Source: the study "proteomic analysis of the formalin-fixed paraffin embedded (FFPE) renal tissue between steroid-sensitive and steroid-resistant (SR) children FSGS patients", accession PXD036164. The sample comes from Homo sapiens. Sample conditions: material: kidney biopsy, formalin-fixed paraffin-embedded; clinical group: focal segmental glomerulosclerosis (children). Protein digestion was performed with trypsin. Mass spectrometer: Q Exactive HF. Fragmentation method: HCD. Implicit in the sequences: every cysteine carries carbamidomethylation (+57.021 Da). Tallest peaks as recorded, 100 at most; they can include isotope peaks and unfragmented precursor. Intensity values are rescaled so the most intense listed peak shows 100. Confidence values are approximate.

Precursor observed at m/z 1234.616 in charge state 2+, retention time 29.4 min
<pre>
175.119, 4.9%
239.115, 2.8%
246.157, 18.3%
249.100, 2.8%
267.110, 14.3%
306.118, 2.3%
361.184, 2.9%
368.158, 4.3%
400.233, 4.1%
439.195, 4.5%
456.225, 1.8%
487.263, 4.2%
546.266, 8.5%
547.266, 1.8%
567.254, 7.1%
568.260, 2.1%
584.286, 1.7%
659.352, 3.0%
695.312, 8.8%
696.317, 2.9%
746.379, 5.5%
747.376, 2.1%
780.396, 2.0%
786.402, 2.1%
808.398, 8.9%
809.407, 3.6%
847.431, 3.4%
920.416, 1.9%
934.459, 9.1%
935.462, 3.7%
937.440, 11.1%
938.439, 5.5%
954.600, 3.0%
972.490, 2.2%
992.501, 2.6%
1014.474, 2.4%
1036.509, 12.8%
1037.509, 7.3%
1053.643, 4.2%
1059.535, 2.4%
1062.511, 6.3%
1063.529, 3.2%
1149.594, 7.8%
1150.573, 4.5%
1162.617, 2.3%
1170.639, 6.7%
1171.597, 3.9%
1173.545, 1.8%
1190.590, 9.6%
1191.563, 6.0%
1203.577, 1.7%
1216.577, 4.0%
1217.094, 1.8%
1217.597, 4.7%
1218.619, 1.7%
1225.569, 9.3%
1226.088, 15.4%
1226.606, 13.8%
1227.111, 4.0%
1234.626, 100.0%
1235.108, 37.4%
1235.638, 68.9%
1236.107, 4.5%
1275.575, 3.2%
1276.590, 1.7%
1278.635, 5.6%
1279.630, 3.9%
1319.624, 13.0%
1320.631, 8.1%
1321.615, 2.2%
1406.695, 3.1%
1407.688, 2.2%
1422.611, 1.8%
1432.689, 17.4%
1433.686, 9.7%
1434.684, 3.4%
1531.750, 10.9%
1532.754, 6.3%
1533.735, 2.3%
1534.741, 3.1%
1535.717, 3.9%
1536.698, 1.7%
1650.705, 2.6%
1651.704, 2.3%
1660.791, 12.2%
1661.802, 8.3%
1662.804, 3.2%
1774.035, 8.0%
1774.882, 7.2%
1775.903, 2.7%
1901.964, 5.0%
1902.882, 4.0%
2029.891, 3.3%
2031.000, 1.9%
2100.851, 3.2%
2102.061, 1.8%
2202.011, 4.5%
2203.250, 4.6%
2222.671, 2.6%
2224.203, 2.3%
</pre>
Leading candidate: HETAQQLEVLEQQSTSLGQDAR (99%)
Modifications: none | Formula: C101H166N32O40 | Calculated monoisotopic mass: 2467.1939 Da | Bond coverage: 19 of 21 | Source protein: Laminin subunit alpha-5 (LAMA5, O15230) | Residues: 2227-2248 | Protein's organism: Homo sapiens | Observed mass: 2467.217 Da | Stretches of unproven order: H1-E2, G18-Q19
Identified fragments: y1 = 175.119; a2 = 239.115; y2 = 246.157; b2-H2O = 249.100; b2 = 267.110; y3 = 361.184; b3 = 368.158; b4 = 439.195; y5 = 546.266; y5 13C = 547.266; b5 = 567.254; b5 13C = 568.260; y6 = 659.352; b6 = 695.312; b6 13C = 696.317; y7 = 746.379; y7 13C = 747.376; b7 = 808.398; b7 13C = 809.407; y8 = 847.431; b8-NH3 = 920.416; y9 = 934.459; y9 13C = 935.462; b8 = 937.440; b8 13C = 938.439; b9 = 1036.509; b9 13C = 1037.509; y10 = 1062.511; b10 = 1149.594; y11-NH3 = 1173.545; y11 = 1190.590; precursor-NH3++ = 1226.088; b11 = 1278.635; b11 13C = 1279.630; y12 = 1319.624; y12 13C = 1320.631; b12 = 1406.695; b12 13C = 1407.688; b13 = 1534.741; y17 = 1901.964